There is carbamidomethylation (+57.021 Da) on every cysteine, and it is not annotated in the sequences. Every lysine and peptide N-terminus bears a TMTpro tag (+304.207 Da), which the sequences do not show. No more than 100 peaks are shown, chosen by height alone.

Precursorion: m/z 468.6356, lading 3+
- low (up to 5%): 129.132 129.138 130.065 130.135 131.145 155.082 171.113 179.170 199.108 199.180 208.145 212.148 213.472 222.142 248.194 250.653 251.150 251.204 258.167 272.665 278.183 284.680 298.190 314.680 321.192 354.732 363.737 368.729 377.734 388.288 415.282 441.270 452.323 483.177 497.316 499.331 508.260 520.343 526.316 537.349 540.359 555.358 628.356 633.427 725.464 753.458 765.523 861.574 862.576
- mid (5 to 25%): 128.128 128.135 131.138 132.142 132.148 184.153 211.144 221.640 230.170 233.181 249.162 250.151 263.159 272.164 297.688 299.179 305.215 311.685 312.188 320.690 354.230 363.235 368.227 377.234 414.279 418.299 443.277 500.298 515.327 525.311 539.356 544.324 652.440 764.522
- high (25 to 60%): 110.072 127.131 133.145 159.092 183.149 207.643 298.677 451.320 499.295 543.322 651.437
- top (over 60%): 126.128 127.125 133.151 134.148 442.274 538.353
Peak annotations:
110.072 H immonium
126.128 reporter
127.125 reporter
127.131 reporter
128.128 reporter
128.135 reporter
129.132 reporter
129.138 reporter
130.135 reporter
131.138 reporter
131.145 reporter
132.142 reporter
132.148 reporter
133.145 reporter
133.151 reporter
134.148 reporter
171.113 internal TP-CO
183.149 internal PL-CO
184.153 internal PL-CO isotope
199.108 internal TP
211.144 internal PL
212.148 internal PL isotope
221.640 b(1)++
222.142 b(1)++ isotope
263.159 b(2)-H2O++
272.164 b(2)++
272.665 b(2)++ isotope
305.215 tag ion
311.685 b(3)-H2O++
312.188 b(3)-H2O++ isotope
320.690 b(3)++
321.192 b(3)++ isotope
368.227 b(4)-H2O++
368.729 b(4)-H2O++ isotope
377.234 b(4)++
377.734 b(4)++ isotope
414.279 a(1)+
415.282 a(1)+ isotope
442.274 b(1)+
443.277 b(1)+ isotope
451.320 y(1)+
452.323 y(1)+ isotope
515.327 a(2)+
520.343 y(2)-H2O+
525.311 b(2)-H2O+
526.316 b(2)-H2O+ isotope
538.353 y(2)+
539.356 y(2)+ isotope
540.359 y(2)+ 2nd isotope
543.322 b(2)+
544.324 b(2)+ isotope
633.427 y(3)-H2O+
651.437 y(3)+
652.440 y(3)+ isotope
725.464 a(4)+
753.458 b(4)+
764.522 y(4)+
765.523 y(4)+ isotope
861.574 y(5)+
862.576 y(5)+ isotope
Ranked matches:
#1 HTPLISK - 0.99
Modifications: only the fixed ones | Molecular formula: C52[13C]14H112N12[15N]4O16 | Monoisotopic mass: 1402.8793 Da | Precursor mass error: +4.0 ppm | Matched intensity: 78% | Backbone bonds with an ion: 6 of 6

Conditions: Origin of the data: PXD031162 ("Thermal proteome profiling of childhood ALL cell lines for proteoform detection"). The analysed material came from Homo sapiens. Proteolysis was carried out with trypsin. Note that the data were acquired on Q Exactive HF with HCD fragmentation.